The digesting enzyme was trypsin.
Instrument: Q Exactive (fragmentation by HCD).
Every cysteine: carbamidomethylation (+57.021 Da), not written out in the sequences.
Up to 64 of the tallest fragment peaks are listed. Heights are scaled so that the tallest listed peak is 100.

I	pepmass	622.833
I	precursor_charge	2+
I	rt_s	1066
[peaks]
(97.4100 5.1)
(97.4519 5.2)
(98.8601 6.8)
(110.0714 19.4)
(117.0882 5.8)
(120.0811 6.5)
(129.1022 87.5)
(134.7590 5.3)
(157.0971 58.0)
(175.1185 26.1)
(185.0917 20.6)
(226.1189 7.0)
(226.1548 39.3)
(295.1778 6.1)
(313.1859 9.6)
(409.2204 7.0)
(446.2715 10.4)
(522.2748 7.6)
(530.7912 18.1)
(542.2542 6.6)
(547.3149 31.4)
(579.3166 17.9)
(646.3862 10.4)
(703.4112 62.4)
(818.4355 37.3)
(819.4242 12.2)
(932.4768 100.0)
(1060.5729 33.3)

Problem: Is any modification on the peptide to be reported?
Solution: No, nothing to report.

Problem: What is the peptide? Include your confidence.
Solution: SPKNDGVTATVR (prob. 99%)

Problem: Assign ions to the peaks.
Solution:
* 932.4768 = y9
* 703.4112 = y7
* 157.0971 = a2
* 226.1548 = internal-PK
* 818.4355 = y8
* 1060.5729 = y10
* 547.3149 = y5
* 175.1185 = y1
* 185.0917 = b2
* 530.7912 = y10 2+
* 579.3166 = y11 2+
* 646.3862 = y6
* 446.2715 = y4
* 313.1859 = b3
* 522.2748 = y10-NH3 2+
* 409.2204 = b4-H2O
* 542.2542 = b5
* 295.1778 = b3-H2O